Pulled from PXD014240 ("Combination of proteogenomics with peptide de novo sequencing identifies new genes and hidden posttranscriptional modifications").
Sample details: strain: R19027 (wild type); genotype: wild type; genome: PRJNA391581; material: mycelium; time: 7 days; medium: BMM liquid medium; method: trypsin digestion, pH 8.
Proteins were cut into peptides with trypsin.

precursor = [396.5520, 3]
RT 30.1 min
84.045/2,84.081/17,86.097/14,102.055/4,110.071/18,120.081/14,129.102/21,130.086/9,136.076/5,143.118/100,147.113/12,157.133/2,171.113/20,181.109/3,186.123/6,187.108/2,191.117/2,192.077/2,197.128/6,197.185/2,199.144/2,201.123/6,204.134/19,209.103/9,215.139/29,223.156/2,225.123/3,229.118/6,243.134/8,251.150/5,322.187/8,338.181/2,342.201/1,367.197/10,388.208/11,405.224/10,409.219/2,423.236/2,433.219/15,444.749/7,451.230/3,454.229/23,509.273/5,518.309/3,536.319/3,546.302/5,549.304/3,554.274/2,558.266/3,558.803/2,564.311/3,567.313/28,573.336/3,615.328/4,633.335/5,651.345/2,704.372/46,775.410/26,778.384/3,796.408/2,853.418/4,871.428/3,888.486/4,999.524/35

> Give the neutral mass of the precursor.
It comes to 1186.634 Da, via (m/z − 1.00728) × 3.

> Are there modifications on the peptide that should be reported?
Negative.

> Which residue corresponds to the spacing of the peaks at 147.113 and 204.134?
Observed 57.021, residue mass 57.021, matched to glycine (G).

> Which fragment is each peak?
y1 +K = 147.11, y2 +G = 204.13, y3 +Y = 367.20, y4 +S = 454.23, y5 +L = 567.31, y6 +H = 704.37, y7 +A = 775.41, y7²⁺ = 388.21, y8 +L = 888.49, y8²⁺ = 444.75, y9²⁺ +E = 509.27, y10²⁺ +V = 558.80, b2 +AV = 171.11, y1-H2O = 129.10, y1-NH3 = 130.09, y2-H2O = 186.12, y2-NH3 = 187.11, y5-H2O = 549.30, y9-H2O = 999.52, a2 = 143.12, internal-AH-CO = 181.11, internal-LS = 201.12, internal-AH = 209.10, internal-EL-CO = 215.14, internal-HL-CO = 223.16, internal-EL-H2O = 225.12, internal-VE = 229.12, internal-EL = 243.13, internal-HL = 251.15, internal-LAH = 322.19, internal-HLS = 338.18, internal-VEL = 342.20, internal-AHLS = 409.22, internal-ELAH = 451.23, imm E-H2O = 84.05, imm K-NH3 = 84.08, imm L/I = 86.10, imm E = 102.06, imm H = 110.07, imm Y = 136.08

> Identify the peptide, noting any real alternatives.
AVELAHLSYGK
P(correct): 0.99
Other possibilities: none